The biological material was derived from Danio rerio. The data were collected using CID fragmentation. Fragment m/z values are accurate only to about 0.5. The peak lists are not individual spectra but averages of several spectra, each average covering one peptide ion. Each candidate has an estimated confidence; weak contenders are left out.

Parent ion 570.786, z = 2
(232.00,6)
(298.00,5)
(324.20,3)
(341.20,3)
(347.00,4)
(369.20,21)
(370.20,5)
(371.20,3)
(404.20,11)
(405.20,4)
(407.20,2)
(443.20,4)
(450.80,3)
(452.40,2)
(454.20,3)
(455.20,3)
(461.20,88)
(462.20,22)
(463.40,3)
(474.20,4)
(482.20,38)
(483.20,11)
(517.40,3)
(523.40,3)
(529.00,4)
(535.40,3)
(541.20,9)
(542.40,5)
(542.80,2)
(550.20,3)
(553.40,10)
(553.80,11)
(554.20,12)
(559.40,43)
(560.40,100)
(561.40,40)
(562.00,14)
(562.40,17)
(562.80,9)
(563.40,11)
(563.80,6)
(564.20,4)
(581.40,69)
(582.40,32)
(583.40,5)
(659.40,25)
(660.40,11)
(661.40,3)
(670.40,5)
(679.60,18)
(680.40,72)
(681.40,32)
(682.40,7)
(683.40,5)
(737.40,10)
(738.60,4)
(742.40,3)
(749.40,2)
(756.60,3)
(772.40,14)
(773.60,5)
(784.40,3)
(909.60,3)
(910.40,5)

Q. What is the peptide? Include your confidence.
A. Q[-17.0265]EGALVVGGDGR
Assignment confidence: secure, 99%

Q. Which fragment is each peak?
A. a4 at 341.20, b4 at 369.20, b4 iso1 at 370.20, y4 at 404.20, y5-H2O at 443.20, y10++ at 450.80, a5 at 454.20, y5 at 461.20, y5 iso1 at 462.20, b5 at 482.20, b5 iso1 at 483.20, y6 at 560.40, y6 iso1 at 561.40, precursor-H2O++ at 562.00, b6 at 581.40, b6 iso1 at 582.40, y7 at 659.40, y7 iso1 at 660.40, b7 at 680.40, b7 iso1 at 681.40, b8 at 737.40, b8 iso1 at 738.60, y8 at 772.40, y8 iso1 at 773.60, b10 at 909.60

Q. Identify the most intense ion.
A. You are looking at y6 at m/z 560.40, which corresponds to the last 6 residues (VGGDGR), charge 1+.